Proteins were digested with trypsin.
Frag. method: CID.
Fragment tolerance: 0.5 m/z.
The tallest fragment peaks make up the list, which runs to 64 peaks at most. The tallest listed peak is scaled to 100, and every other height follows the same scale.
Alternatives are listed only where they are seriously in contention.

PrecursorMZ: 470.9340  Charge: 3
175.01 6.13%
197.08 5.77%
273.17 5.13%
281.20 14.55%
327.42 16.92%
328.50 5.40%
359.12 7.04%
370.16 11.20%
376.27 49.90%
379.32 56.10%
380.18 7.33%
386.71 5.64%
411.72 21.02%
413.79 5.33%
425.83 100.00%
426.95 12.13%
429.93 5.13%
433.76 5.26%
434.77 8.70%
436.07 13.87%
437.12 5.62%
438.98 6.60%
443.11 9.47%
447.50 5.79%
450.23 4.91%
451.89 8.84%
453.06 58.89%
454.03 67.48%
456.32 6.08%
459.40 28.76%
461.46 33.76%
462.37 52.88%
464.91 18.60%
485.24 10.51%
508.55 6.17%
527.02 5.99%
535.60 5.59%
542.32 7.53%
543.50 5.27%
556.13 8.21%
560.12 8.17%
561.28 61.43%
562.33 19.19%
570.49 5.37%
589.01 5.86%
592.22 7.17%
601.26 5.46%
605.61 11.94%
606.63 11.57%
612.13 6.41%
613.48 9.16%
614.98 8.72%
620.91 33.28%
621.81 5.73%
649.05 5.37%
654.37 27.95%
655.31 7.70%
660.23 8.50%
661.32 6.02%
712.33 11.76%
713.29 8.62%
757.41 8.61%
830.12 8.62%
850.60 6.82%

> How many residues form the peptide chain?
Residues: 13.

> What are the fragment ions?
175.01 (y1) | 359.12 (y3) | 561.28 (y5) | 281.20 (y5 2+) | 660.23 (y6) | 757.41 (y7) | 379.32 (y7 2+) | 620.91 (y11 2+) | 654.37 (b6) | 376.27 (b7 2+) | 850.60 (b8) | 425.83 (b8 2+) | 527.02 (b10 2+) | 456.32 (y4-H2O) | 464.91 (parent-H2O 3+) | 655.31 (b6 M+1)

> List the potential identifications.
GIMRPVPVSDALR (0.99)

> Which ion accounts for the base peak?
m/z 425.83 is assigned as b8 2+, that is, the first 8 residues (GIMRPVPV), charge 2+.

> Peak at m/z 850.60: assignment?
What appears at m/z 850.60 is b8, namely the first 8 residues (GIMRPVPV), charge 1+.